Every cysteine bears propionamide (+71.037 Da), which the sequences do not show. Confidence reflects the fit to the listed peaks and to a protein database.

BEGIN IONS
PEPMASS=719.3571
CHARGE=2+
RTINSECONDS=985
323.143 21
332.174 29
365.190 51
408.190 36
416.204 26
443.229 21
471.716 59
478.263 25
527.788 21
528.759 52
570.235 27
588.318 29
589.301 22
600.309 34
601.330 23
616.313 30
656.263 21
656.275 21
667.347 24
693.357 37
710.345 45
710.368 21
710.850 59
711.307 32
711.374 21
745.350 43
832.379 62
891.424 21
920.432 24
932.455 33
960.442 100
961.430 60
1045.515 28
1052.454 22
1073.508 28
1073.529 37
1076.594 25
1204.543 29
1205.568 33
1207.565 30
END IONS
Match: SRSPSTESQLMSK (firm)
Calculated monoisotopic mass: 1436.6929 Da | Bonds covered: 6 of 12 | Organism: Homo sapiens | Precursor neutral mass: 1436.700 Da | Order not shown by the fragments: S1-T6, S12-K13
Fragment matches: b9 960.44, b8 832.38, b9-H2O++ 471.72, parent-NH3++ 710.85, b10-NH3++ 528.76, y3 365.19, parent-H2O++ 710.35, b7 745.35, y6 693.36, b10 1073.53, b6 616.31, y5-H2O 588.32, b11 1204.54, y4 478.26, y5-NH3 589.30

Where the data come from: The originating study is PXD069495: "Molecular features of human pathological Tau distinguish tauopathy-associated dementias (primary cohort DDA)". The sample analysed here came from Homo sapiens. Proteins were subjected to digestion with trypsin. The spectra were recorded on timsTOF Pro.